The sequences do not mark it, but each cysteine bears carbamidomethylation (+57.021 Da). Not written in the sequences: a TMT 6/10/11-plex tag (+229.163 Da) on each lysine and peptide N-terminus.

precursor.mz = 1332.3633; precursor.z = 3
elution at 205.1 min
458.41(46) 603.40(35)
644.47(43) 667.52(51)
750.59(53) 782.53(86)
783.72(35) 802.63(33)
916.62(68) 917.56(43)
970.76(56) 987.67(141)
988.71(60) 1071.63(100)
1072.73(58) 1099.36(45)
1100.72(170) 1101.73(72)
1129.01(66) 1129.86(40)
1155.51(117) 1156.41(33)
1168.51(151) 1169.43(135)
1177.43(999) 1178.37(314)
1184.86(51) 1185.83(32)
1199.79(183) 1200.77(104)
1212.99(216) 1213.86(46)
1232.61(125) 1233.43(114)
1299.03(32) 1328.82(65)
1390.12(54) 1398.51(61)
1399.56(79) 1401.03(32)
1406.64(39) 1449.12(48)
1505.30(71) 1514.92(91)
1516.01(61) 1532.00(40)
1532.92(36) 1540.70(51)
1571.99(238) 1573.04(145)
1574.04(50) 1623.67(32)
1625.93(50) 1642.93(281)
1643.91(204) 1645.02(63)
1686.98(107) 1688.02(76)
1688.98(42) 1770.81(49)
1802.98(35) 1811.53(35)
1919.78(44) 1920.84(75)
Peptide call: EVWGTNALVEWQPPKDDGNSEITGYFVQK [very high]
Mods: only the fixed ones | Formula: C174[13C]12H279N40[15N]3O54 | Theoretical neutral mass: 3994.0721 Da | Precursor mass error: -1.0 ppm | Cleavages seen: 17 of 28 | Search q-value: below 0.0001 | Protein: Myosin-binding protein C, fast-type (Mybpc2, Q5XKE0) | Position in protein: 938-966 | Protein's organism: Mus musculus | Neutral mass: 3994.068 Da | Order not shown by the fragments: E1-V2, G4-T5, W11-Q12, P14-D16, G18-E21, G24-Y25, V27-K29
Interpreted peaks:
b_2	458.41
y_3	603.40
b_3	644.47
y_4	750.59
b_5	802.63
b_6	916.62
b_6 iso1	917.56
y_6	970.76
b_7	987.67
b_7 iso1	988.71
y_7	1071.63
b_8	1100.72
b_8 iso1	1101.73
y_16++	1129.01
b_16++	1155.51
y_17-H2O++	1168.51
y_17++	1177.43
y_8	1184.86
y_8 iso1	1185.83
b_9	1199.79
b_9 iso1	1200.77
b_17++	1212.99
b_10	1328.82
y_11 or b_11	1514.92
y_23++	1540.70
y_12	1571.99
y_12 iso1	1573.04
b_25++	1623.67
b_12-NH3	1625.93
b_12	1642.93
b_12 iso1	1643.91
y_13	1686.98

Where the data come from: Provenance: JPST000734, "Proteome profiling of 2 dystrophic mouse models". This sample is of Mus musculus origin. Conditions of this sample: strain: C57BL/6 background; material: tibialis anterior muscle; health: mixed: healthy and Duchenne muscular dystrophy models; time: 16 weeks of age; multiplexed genotypes: wild type, mdx, mdx52 (3 mice each). The enzyme used for digestion was trypsin. Mass spectrometer: Q Exactive. Fragmentation method: CID. Low-resolution MS/MS; allow 0.5 m/z on fragment masses.